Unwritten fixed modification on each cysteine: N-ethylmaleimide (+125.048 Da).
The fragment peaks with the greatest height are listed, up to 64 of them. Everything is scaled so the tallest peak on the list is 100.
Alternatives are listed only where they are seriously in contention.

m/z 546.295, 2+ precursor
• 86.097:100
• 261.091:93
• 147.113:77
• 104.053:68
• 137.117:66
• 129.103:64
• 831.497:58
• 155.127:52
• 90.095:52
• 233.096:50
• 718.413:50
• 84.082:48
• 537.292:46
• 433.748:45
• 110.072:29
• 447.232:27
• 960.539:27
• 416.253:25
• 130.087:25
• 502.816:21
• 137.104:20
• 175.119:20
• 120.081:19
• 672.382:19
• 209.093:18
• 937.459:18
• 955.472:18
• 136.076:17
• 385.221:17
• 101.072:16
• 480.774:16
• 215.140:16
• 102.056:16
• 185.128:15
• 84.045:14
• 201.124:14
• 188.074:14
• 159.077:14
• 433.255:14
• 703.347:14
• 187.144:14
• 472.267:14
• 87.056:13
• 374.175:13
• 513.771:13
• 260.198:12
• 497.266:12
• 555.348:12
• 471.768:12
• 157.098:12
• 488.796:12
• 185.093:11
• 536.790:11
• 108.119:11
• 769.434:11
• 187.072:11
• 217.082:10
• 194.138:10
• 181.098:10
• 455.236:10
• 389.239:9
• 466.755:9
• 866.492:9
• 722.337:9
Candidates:
1. MEIYR[+10.0083]PHK[+8.0142] (confidence 0.99)
Modified residues: a heavy SILAC label on R5 and a heavy SILAC label on K8 | Chemical formula: C36[13C]12H76N8[15N]6O12S | Theoretical neutral mass: 1090.5713 Da | Explained intensity: 51% | Source protein: Histone deacetylase HDAC1 (HDAC1, Q94517) | Position in protein: 49-56 | Precursor neutral mass: 1090.575 Da
Identified fragments:
86.097,L/I immonium
261.091,b2+
104.053,M immonium
137.117,y1-H2O+
831.497,y6+
155.127,y1+
233.096,a2+
718.413,y5+
537.292,precursor-H2O++
110.072,H immonium
960.539,y7+
416.253,y6++
937.459,b7+
136.076,Y immonium
480.774,y7++
102.056,E immonium
84.045,E-H2O immonium
703.347,b5+
472.267,y7-H2O++ isotope
374.175,b3+
555.348,y4+
471.768,y7-H2O++
389.239,y3+

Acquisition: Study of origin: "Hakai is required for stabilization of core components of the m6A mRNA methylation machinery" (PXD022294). Source organism: Drosophila melanogaster. Sample conditions: strain: S2R+; material: cells; silac mix: Hakai knockdown (heavy) vs lacZ control knockdown (light), forward. Protease: trypsin. Fragment spectra were generated by HCD and measured on Q Exactive Plus.